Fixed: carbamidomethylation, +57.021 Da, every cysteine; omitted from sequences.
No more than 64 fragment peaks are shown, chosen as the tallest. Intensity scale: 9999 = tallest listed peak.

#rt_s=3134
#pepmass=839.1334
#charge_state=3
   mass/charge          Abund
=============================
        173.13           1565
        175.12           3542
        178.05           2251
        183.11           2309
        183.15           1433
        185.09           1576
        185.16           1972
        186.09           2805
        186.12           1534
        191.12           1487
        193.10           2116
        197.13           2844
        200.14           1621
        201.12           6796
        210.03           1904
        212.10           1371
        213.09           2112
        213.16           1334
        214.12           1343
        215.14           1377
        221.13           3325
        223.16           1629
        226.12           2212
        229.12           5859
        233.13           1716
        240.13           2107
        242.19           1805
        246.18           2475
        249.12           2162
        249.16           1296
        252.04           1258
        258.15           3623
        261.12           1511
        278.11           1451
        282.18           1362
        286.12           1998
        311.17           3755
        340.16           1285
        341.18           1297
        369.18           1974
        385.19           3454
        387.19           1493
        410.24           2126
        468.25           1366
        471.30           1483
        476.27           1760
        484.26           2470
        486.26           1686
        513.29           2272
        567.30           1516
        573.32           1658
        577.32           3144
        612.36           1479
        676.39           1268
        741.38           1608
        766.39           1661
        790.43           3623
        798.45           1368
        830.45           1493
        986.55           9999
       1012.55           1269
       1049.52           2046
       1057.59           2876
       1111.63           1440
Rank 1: VETGVIKPGMVVTFAPVNVTTEVK
ID confidence: 50%
Other contenders: VETGVLKPGMVVTFAPVNVTTEVK, 50%
These differ only by I and L, which have the same mass.
Ion assignments (top candidate): a2 (201.12), b2 (229.12), internal TGV-H2O (240.13), y2 (246.18), internal TGV (258.15), internal PGM (286.12), internal PVN (311.17), b4-H2O (369.18), internal PGMV (385.19), b4 (387.19), internal PVNV (410.24), b5-H2O (468.25), y4 (476.27), internal PGMVV (484.26), b5 (486.26), y5 (577.32), y6 (676.39), y7 (790.43), y9 (986.55), b10 (1012.55), y10 (1057.59), b11 (1111.63)

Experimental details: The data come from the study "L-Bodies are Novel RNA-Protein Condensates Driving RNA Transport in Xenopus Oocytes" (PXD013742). Sample species: Xenopus laevis. The sample: material: oocyte lysate, cross-linked, size-exclusion void-volume fractions; time: stage II oocyte. The proteins had been digested by trypsin. Analysis was carried out on Q Exactive.